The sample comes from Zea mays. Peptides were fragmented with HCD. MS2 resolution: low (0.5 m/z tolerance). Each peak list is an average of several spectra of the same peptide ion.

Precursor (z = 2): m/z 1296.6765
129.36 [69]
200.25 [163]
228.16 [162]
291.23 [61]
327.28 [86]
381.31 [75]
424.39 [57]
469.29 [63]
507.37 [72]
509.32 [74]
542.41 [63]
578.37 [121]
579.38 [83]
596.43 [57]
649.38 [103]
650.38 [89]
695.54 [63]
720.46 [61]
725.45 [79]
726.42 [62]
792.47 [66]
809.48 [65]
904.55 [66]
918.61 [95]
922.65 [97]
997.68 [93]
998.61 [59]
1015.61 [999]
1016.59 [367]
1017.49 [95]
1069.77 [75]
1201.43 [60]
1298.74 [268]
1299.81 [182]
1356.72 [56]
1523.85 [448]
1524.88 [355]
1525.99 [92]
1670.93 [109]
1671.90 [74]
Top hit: NIVQSPLGLFPQPWPPTAAASEGSK
Certainty: 99%
Formula: C119H182N30O35
Calculated monoisotopic mass: 2591.3384 Da
Intensity explained: 78%
Bonds covered: 14 of 24
Assignments:
129.36 [69] ?
200.25 [163] a2
228.16 [162] b2
291.23 [61] y3
327.28 [86] b3
381.31 [75] ?
424.39 [57] ?
469.29 [63] ?
507.37 [72] y5
509.32 [74] ?
542.41 [63] b5
578.37 [121] y6
579.38 [83] ?
596.43 [57] ?
649.38 [103] y7
650.38 [89] ?
695.54 [63] ?
720.46 [61] y8
725.45 [79] ?
726.42 [62] ?
792.47 [66] b8-NH3
809.48 [65] b8
904.55 [66] b9-H2O
918.61 [95] y10
922.65 [97] b9
997.68 [93] y11-H2O
998.61 [59] ?
1015.61 [999] y11
1016.59 [367] y11 M+1
1017.49 [95] ?
1069.77 [75] ?
1201.43 [60] ?
1298.74 [268] y13
1299.81 [182] y13 M+1
1356.72 [56] ?
1523.85 [448] y15
1524.88 [355] y15 M+1
1525.99 [92] ?
1670.93 [109] y16
1671.90 [74] y16 M+1